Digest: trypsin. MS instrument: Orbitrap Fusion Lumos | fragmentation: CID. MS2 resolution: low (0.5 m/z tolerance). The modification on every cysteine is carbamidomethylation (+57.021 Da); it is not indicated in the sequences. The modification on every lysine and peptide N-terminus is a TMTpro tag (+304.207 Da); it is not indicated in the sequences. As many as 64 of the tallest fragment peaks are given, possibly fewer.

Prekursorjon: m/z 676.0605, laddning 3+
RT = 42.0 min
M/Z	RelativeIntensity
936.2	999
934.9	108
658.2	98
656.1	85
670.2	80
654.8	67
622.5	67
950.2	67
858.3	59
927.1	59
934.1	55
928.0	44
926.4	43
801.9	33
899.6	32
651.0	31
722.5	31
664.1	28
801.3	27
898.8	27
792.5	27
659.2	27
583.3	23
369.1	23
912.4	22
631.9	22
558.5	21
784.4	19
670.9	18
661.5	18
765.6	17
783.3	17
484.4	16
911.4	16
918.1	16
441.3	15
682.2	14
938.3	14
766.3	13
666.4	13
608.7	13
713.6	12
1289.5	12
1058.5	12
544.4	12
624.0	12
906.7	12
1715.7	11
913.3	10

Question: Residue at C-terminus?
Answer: Arginine, R.

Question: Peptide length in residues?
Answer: 13 amino acid residues.

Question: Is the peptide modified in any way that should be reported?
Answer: None to report.

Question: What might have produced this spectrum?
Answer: KGSSFQTVSALHR
Match probability: 0.99
Alternative assignments: n/a

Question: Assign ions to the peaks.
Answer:
670.2 p-H2O^3
622.5 b6^2
858.3 b11^2
926.4 b12^2
801.9 b10^2
722.5 b8^2
664.1 b7-H2O^2
792.5 b10-H2O^2
583.3 y5
558.5 b5^2

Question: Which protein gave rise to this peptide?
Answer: Myosin-6 (MYH6, P13533), residues 642 to 654; the same sequence is also encoded elsewhere (other genes: 1).